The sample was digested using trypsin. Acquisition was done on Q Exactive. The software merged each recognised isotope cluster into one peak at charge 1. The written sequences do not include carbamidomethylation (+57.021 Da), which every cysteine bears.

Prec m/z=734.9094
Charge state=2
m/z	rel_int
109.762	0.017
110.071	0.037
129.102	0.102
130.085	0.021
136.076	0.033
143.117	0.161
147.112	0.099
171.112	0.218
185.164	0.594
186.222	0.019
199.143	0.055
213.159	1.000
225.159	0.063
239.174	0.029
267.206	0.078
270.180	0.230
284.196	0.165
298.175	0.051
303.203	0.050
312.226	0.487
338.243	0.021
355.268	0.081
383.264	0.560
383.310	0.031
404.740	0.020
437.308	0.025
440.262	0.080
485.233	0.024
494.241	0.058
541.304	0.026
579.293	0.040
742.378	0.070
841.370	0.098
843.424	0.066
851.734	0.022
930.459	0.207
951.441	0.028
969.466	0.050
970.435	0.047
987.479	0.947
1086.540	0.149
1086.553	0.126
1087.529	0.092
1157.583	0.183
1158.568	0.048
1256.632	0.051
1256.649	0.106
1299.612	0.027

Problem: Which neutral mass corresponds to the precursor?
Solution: From (m/z − 1.00728) × 2 we get 1467.804 Da.

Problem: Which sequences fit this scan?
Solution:
#1 LVVAVGSTSNTHGVK, 0.99

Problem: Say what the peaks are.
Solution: 110.071 -> immonium H, 129.102 -> y1-H2O, 130.085 -> y1-NH3, 143.117 -> internal VA-CO, 147.112 -> y1, 171.112 -> internal VA, 185.164 -> a2, 199.143 -> internal VV, 213.159 -> b2, 270.180 -> internal VVA, 303.203 -> y3, 312.226 -> b3, 355.268 -> a4, 383.264 -> b4, 440.262 -> y4, 485.233 -> y10-H2O^2, 494.241 -> y10^2, 541.304 -> y5, 579.293 -> y12^2, 742.378 -> y7, 843.424 -> y8, 930.459 -> y9, 969.466 -> y10-H2O, 987.479 -> y10, 1086.553 -> y11, 1157.583 -> y12, 1256.649 -> y13